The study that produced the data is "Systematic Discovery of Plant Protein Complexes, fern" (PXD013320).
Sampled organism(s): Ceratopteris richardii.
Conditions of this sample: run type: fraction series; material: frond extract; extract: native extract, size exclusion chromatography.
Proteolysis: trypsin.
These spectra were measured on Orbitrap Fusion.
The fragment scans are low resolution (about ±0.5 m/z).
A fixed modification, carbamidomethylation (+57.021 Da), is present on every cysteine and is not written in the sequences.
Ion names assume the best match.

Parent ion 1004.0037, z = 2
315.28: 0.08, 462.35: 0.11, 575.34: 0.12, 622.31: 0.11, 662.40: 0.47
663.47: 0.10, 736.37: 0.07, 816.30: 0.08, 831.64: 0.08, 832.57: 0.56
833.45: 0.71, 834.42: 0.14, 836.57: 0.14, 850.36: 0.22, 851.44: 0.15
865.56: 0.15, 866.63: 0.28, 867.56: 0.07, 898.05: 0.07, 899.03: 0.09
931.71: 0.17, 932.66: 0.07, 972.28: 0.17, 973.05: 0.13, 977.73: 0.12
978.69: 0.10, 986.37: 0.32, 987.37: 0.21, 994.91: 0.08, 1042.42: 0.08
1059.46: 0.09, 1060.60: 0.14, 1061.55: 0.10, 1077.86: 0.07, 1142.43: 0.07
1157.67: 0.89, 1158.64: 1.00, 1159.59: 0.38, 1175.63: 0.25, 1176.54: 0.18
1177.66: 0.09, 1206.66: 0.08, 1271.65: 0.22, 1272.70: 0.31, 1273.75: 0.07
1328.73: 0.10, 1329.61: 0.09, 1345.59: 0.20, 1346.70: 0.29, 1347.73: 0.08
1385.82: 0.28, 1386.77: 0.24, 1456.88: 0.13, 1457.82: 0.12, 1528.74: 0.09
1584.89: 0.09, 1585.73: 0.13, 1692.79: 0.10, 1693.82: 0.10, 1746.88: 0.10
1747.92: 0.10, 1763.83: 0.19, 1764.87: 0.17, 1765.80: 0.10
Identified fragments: 315.28 [y3 +APK], 462.35 [y4 +F], 575.34 [y5 +I], 662.40 [y6 +S], 832.57 [y8 +GI], 931.71 [y9 +V], 1060.60 [y10 +E], 1157.67 [y11 +P], 1271.65 [y12 +N], 1385.82 [y13 +N], 1456.88 [y14 +A], 1584.89 [y15 +Q], 866.63 [y16²⁺ +M[+15.9949]], 622.31 [b5], 736.37 [b6 +N], 850.36 [b7 +N], 1175.63 [b10 +PEV], 1345.59 [b12 +GI], 1692.79 [b15 +SIF], 1763.83 [b16 +A], 833.45 [b7-NH3], 1059.46 [b9-NH3], 1528.74 [b14-NH3], 1746.88 [b16-NH3], 994.91 [precursor-H2O²⁺], 663.47 [y6 13C], 834.42 [b7-NH3 13C], 851.44 [b7 13C], 932.66 [y9 13C], 1061.55 [y10 13C], 1176.54 [b10 13C], 1386.77 [y13 13C], 1457.82 [y14 13C], 1693.82 [b15 13C], 1747.92 [b16-NH3 13C], 1764.87 [b16 13C]
Candidate: FQM[+15.9949]QANNPEVGISIFAPK
Conf.: confident
Not ruled out: none found
Matched intensity: 61%
Protein: FAS1 domain-containing protein (KP509_12G007500, A0A8T2TIT2)
Protein positions: 77-94
Species: Ceratopteris richardii
Precursor neutral mass: 2005.993 Da
Residues the ladder does not order: F1-Q2, G11-I12, P17-K18